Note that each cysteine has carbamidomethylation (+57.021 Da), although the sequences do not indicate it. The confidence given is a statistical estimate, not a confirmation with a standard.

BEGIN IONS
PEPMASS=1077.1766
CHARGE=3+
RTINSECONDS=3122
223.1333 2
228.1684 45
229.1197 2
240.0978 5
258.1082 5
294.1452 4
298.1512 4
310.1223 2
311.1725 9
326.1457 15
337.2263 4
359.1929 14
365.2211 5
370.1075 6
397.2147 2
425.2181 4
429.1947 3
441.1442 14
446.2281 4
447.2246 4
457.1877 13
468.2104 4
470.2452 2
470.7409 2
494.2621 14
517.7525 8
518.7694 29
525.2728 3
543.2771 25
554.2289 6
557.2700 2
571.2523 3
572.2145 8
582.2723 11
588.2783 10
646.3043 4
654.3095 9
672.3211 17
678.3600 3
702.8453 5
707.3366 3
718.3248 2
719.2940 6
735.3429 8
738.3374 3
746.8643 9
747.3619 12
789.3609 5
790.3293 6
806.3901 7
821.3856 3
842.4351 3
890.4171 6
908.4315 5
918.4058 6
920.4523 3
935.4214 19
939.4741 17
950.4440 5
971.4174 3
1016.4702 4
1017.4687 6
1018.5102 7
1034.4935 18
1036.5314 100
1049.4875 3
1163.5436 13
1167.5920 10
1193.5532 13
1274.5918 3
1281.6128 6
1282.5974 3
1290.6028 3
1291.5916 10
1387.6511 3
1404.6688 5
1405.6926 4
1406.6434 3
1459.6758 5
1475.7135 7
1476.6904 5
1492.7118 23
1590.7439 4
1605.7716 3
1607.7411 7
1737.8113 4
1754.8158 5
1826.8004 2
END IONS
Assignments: 1036.5314 -> y10 | 518.7694 -> y10(2+) | 543.2771 -> y5 | 1492.7118 -> y14 | 935.4214 -> b8 | 1034.4935 -> b9 | 939.4741 -> y9 | 672.3211 -> y6 | 326.1457 -> int(PNN) | 494.2621 -> int(PPGIE) | 359.1929 -> y3 | 457.1877 -> int(PNNM) | 1163.5436 -> b10 | 747.3619 -> y14(2+) 13C | 588.2783 -> b5 | 1291.5916 -> b11 | 1167.5920 -> y11 | 654.3095 -> y6-H2O | 311.1725 -> b3 | 746.8643 -> y14(2+) | 735.3429 -> b6 | 1607.7411 -> y15 | 806.3901 -> b7 | 1475.7135 -> b13 | 1018.5102 -> y10-H2O | 918.4058 -> b8-NH3 | 1281.6128 -> y12 | 1017.4687 -> b9-NH3 | 1404.6688 -> b12 | 1754.8158 -> y16 | 365.2211 -> int(PPGI) | 240.0978 -> int(EQ-H2O) | 258.1082 -> int(EQ) | 789.3609 -> b7-NH3 | 425.2181 -> b4 | 447.2246 -> int(FAEV) | 446.2281 -> y4 | 1016.4702 -> b9-H2O | 1737.8113 -> b15 | 294.1452 -> b3-NH3 | 842.4351 -> y8 | 1274.5918 -> b11-NH3 | 1387.6511 -> b12-NH3 | 738.3374 -> y14-NH3(2+) | 429.1947 -> y4-NH3 | 1605.7716 -> b14-NH3 | 525.2728 -> y5-H2O | 571.2523 -> b5-NH3 | 470.2452 -> y9(2+) | 718.3248 -> b6-NH3 | 229.1197 -> int(EV)
Peptide matches: {"NPVNYFAEVEQLAFDPNNMPPGIEPSPDK": 0.99}
Intensity explained: 71% | Backbone bonds with an ion: 22 of 28 | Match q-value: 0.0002 | Precursor neutral mass: 3228.508 Da | Stretches of unproven order: N1-V3, P16-N17, G22-I23, P27-K29

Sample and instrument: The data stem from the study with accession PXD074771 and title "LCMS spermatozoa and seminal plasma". Sample origin: Equus caballus. The sample: material: seminal plasma. The digest was prepared with trypsin. The peptide ions were fragmented by HCD; the mass spectrometer was Q Exactive HF.